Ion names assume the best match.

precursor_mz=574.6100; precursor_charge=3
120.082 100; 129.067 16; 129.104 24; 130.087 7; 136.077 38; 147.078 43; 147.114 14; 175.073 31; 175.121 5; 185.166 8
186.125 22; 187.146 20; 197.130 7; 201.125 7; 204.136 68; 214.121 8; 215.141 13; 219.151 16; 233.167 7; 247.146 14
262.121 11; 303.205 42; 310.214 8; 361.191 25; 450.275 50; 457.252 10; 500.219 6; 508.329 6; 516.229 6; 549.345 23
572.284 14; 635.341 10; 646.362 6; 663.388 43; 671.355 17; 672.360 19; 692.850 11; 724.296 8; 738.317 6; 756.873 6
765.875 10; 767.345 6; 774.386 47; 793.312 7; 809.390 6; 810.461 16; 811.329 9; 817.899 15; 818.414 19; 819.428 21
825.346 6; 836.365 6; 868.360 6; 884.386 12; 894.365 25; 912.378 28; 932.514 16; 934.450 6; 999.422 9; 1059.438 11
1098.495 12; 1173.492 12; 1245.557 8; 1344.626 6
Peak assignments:
y1 +K 147.114
y2 +G 204.136
y3 +V 303.205
y4 +F 450.275
y5 +V 549.345
y6 +N 663.388
y7 +F 810.461
y11++ 635.341
y12++ +D 692.850
y13++ +Y 774.386
y14++ +S 817.899
b2 +SS 175.073
b6 724.296
b7 +S 811.329
b8 +T 912.378
b9 +F 1059.438
b10 +N 1173.492
y1-H2O 129.104
y1-NH3 130.087
y2-H2O 186.125
y6-NH3 646.362
y13-NH3++ 765.875
y14-NH3++ 809.390
b7-H2O 793.312
b8-H2O 894.365
a2 147.078
a8 884.386
internal-NV 214.121
internal-VF-CO 219.151
internal-VF 247.146
internal-FN 262.121
internal-FNV 361.191
immonium F 120.082
immonium Y 136.077
Best match: SSYDRDSTFNVFVGK
Match probability: 90%
Calculated mass: 1720.8057 Da; Mass error: +1.5 ppm; Matched intensity: 73%; From protein: Peptidyl-prolyl cis-trans isomerase FKBP9 (FKBP9, O95302); Location: 73-87

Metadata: The sample was prepared from Homo sapiens. Precursors were fragmented using HCD.